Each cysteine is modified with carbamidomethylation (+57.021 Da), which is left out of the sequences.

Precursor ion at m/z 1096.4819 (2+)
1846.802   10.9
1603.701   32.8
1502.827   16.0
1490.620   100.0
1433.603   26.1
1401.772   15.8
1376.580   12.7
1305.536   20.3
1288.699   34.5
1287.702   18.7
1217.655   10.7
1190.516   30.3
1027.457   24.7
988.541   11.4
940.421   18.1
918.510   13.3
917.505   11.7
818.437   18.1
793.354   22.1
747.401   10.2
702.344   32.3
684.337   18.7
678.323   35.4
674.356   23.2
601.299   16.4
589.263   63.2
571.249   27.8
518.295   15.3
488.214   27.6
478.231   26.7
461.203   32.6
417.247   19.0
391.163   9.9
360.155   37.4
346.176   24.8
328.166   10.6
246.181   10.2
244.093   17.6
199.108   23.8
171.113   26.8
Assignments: a2+ at 171.113, b2+ at 199.108, int(DQ) at 244.093, y2+ at 246.181, b3-H2O+ at 328.166, b3+ at 346.176, int(PFD) at 360.155, int(FDQ) at 391.163, y4+ at 417.247, b4+ at 461.203, int(PFDQ) at 488.214, y5+ at 518.295, b5-H2O+ at 571.249, b5+ at 589.263, int(PFDQI) at 601.299, a6+ at 674.356, y6+ at 678.323, b6-H2O+ at 684.337, b6+ at 702.344, y7+ at 793.354, y8+ at 940.421, y9+ at 1027.457, y10+ at 1190.516, y11+ at 1305.536, y12+ at 1376.580, y13+ at 1433.603, y14+ at 1490.620, y15+ at 1603.701, y17+ at 1846.802
Possible peptides:
#1 TPFDQIGGADYSFDCTGNVK | 99%
Modifications: only the fixed ones
Molecular formula: C95H138N24O34S
Monoisotopic mass: 2190.9528 Da
Error: -1.6 ppm
Bonds covered: 16 of 19
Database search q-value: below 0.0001
Measured neutral mass: 2190.949 Da

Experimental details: The sample under study is from Paracoccus denitrificans PD1222. Sample conditions: strain: PD1222; material: cells; time: mid-exponential phase; extract: SDS lysate, tryptic peptides (SP3). Protein cleavage by trypsin. Tandem mass spectra were obtained on Q Exactive.